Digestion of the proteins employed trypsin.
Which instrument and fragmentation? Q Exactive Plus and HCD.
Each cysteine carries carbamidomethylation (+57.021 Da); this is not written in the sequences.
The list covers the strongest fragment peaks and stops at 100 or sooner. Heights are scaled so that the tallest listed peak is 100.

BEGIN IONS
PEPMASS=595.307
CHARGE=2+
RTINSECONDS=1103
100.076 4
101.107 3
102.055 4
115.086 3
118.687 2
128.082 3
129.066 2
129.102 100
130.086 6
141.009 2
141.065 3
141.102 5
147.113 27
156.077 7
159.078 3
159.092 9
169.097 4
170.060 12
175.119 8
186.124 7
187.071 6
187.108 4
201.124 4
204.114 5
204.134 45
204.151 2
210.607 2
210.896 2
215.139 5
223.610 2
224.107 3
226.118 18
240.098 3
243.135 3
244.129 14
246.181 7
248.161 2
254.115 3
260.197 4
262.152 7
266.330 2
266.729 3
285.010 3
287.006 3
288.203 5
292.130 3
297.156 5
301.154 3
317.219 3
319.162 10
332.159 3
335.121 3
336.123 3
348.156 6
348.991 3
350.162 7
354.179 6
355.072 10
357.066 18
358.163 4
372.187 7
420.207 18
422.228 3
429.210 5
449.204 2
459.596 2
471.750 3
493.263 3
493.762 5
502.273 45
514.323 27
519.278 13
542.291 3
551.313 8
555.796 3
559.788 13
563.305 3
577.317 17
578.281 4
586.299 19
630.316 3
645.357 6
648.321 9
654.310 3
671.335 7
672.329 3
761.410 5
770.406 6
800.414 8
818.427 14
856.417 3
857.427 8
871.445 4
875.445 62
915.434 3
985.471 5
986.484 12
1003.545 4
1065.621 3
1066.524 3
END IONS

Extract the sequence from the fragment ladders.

Precursor m/z 595.307, charge 2+, neutral mass 1188.599 Da.

For the y series, read from the C-terminus and start from water plus a proton (19.018):
y1 147.113: +128.095 = K
y2 204.134: +57.021 = G
y3 319.162: +115.028 = D
y4 420.207: +101.045 = T
y5 519.278: +99.071 = V
y6 648.321: +129.043 = E
y7 761.410: +113.089 = L/I
y8 818.427: +57.017 = G
y9 875.445: +57.018 = G
y10 1003.545: +128.100 = K
Interval from the last y ion to the full peptide (MH+): 186.06 = a gap that may be W, or A + D, or E + G (this step gives no order)

b ladder as read from the N-terminus, with a proton (1.007) as the base:
b(n) 187.071: +186.064 = a gap that may be W, or A + D, or E + G (this step gives no order)
b(n) 372.187: +185.116 = a gap that may be G + K (this step gives no order)
b(n) 429.210: +57.023 = G
b(n) 542.291: +113.081 = L/I
b(n) 671.335: +129.044 = E
b(n) 770.406: +99.071 = V
b(n) 871.445: +101.039 = T
b(n) 986.484: +115.039 = D
Whole peptide (MH+, less water) minus the last b ion: 185.11 = a gap that may be G + K (this step gives no order)

That gives <186.064>KGGLEVTDGK; these steps do not settle the rest. L = Leu or Ile.

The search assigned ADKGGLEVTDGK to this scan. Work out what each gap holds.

AD weighs 186.064, for the gap of 186.064.
The peptide's calculated mass is 1188.599 Da.

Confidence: 0.99
Labelled peaks: 147.11 [y(1)]; 204.13 [y(2)]; 319.16 [y(3)]; 420.21 [y(4)]; 519.28 [y(5)]; 648.32 [y(6)]; 761.41 [y(7)]; 818.43 [y(8)]; 875.45 [y(9)]; 1003.55 [y(10)]; 502.27 [y(10)^2+]; 559.79 [y(11)^2+]; 187.07 [b(2)]; 372.19 [b(4)]; 429.21 [b(5)]; 542.29 [b(6)]; 671.34 [b(7)]; 770.41 [b(8)]; 871.45 [b(9)]; 986.48 [b(10)]; 129.10 [y(1)-18]; 130.09 [y(1)-17]; 186.12 [y(2)-18]; 187.11 [y(2)-17]; 301.15 [y(3)-18]; 630.32 [y(6)-18]; 800.41 [y(8)-18]; 857.43 [y(9)-18]; 493.26 [y(10)-18^2+]; 493.76 [y(10)-17^2+]; 297.16 [b(3)-18]; 354.18 [b(4)-18]; 654.31 [b(7)-17]; 159.08 [a(2)]; 586.30 [p-18^2+]; 201.12 [internal-VT]; 215.14 [internal-LE-28]; 243.14 [internal-LE]; 244.13 [internal-DK]; 101.11 [Imm-K]; 102.06 [Imm-E]